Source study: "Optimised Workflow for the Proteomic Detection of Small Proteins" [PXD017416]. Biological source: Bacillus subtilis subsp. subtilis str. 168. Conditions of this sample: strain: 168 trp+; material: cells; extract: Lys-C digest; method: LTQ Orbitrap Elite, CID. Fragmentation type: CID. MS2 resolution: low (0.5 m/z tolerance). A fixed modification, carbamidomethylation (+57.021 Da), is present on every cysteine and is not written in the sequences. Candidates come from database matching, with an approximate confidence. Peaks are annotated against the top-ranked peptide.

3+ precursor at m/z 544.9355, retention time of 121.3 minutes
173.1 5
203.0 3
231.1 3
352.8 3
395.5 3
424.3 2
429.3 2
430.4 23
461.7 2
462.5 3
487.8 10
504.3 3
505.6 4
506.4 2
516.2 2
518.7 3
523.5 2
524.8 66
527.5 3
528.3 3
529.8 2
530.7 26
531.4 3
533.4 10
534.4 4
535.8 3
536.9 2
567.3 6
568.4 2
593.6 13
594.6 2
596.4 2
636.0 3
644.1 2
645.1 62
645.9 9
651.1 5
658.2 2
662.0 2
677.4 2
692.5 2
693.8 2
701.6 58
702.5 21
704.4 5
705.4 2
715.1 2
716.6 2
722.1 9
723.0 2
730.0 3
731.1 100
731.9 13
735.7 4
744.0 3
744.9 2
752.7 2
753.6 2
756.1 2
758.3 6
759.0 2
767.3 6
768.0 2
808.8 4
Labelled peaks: 567.3 -> y4, 704.4 -> y5 +H, 645.1 -> y10++, 430.4 -> y10+++, 731.1 -> y12++ +GD, 487.8 -> y12+++, 173.1 -> b1 +[Carbamyl]-E, 744.0 -> b12++, 530.7 -> y8-H2O++, 722.1 -> y12-H2O++, 524.8 -> b9-H2O++, 568.4 -> y4 iso1, 705.4 -> y5 iso1
Potential peptides: {"[Carbamyl]-EGDPLRAFHSWFK": "85%"}
Modifications: carbamylation on the N-terminus | Molecular formula: C76H105N21O20 | Monoisotopic mass: 1631.7845 Da | Backbone bonds with an ion: 5 of 12 | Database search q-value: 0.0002 | Taxon: Bacillus subtilis | Measured neutral mass: 1631.785 Da